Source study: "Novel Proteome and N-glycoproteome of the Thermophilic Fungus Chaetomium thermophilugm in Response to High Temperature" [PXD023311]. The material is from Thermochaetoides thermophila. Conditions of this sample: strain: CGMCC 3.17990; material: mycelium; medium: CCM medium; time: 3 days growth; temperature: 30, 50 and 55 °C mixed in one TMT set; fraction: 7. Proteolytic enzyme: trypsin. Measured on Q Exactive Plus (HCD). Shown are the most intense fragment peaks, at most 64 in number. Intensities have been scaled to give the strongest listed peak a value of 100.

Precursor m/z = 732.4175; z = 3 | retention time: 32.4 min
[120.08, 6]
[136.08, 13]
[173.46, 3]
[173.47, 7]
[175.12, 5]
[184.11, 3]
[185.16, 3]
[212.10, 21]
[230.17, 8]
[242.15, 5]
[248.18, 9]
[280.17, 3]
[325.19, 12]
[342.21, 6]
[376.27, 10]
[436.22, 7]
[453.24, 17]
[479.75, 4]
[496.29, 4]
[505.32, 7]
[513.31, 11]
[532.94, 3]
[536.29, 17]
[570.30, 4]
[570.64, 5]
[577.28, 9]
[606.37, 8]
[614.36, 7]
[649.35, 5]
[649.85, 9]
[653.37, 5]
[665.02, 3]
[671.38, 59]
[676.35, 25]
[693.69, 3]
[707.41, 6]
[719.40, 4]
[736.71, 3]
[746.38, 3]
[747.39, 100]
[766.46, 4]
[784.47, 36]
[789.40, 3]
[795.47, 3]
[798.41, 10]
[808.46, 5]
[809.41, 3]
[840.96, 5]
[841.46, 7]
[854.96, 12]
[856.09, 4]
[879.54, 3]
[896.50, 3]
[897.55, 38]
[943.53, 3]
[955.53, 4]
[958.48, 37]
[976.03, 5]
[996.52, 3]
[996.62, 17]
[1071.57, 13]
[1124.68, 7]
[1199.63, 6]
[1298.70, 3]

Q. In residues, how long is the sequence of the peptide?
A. The peptide has 19 residues.

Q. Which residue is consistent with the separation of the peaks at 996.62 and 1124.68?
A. With a residue mass of 128.06, glutamine (Q) matches the gap of 128.06.

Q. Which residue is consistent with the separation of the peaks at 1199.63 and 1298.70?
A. The gap is 99.07, which matches valine (V), residue mass 99.07.

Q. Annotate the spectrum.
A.
- 175.12: y1
- 184.11: PN-28 internal
- 212.10: PN internal
- 230.17: tag ion
- 242.15: LQ internal
- 325.19: PNL internal
- 453.24: PNLQ internal
- 496.29: y5-17
- 513.31: y5
- 577.28: b3
- 614.36: y6
- 653.37: y7-18
- 671.38: y7
- 676.35: b4
- 719.40: a5
- 747.39: b5
- 766.46: y8-18
- 784.47: y8
- 879.54: y9-18
- 897.55: y9
- 958.48: b7
- 996.62: y10
- 1071.57: b8
- 1124.68: y11
- 1199.63: b9
- 1298.70: b10

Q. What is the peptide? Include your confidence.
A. [TMT6plex]-MSEVAPNLQVILGTPVAAR, probability 99%

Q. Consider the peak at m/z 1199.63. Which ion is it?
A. That's b9 at m/z 1199.63, in other words the first 9 residues (MSEVAPNLQ), charge 1+.